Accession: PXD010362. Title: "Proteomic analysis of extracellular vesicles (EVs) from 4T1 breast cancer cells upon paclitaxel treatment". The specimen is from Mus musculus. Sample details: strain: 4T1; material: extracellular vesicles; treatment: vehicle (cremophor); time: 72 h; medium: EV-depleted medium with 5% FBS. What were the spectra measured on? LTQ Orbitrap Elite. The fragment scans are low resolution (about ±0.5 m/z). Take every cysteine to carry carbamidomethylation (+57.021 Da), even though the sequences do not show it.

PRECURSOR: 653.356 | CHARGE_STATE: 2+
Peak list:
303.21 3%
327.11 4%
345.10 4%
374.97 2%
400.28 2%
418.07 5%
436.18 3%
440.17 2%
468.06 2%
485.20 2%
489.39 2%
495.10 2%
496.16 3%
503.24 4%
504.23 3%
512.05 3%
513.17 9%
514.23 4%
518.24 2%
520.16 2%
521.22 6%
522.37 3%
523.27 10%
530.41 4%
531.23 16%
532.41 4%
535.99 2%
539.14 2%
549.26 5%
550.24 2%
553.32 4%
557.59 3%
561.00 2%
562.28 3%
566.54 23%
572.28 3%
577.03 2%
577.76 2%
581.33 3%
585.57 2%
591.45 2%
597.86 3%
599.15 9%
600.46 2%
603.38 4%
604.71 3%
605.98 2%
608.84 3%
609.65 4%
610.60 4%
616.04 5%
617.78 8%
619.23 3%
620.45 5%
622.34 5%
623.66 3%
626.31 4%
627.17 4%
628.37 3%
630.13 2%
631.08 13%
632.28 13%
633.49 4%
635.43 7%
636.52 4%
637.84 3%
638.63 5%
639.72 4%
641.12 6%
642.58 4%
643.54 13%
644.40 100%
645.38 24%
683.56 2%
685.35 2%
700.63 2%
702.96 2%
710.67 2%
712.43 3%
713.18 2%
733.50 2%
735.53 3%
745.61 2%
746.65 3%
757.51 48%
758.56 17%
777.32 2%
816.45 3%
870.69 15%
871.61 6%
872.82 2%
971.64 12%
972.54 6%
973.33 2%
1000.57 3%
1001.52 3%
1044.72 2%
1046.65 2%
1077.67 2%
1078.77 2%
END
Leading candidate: SSCTIIPLMKR
Confidence: 0.99
PTMs: only the fixed ones; Chemical formula: C55H100N16O16S2; Monoisotopic mass: 1304.6945 Da; Source protein: Fatty acid synthase (Fasn, P19096); Location: 777-787; Taxon: Mus musculus; Neutral mass: 1304.697 Da; Residues whose order the peaks leave open: S1-C3, I6-M9, K10-R11
Peak assignments:
- y(6), 757.51
- y(9)++ or b(10)++, 566.54
- y(6) isotope, 758.56
- b(5)-H2O, 531.23
- y(7), 870.69
- y(8), 971.64
- y(7) isotope, 871.61
- y(8) isotope, 972.54
- b(4)-H2O, 418.07
- b(5), 549.26
- b(5)-H2O isotope, 532.41
- y(2), 303.21
- b(4), 436.18
- b(5) isotope, 550.24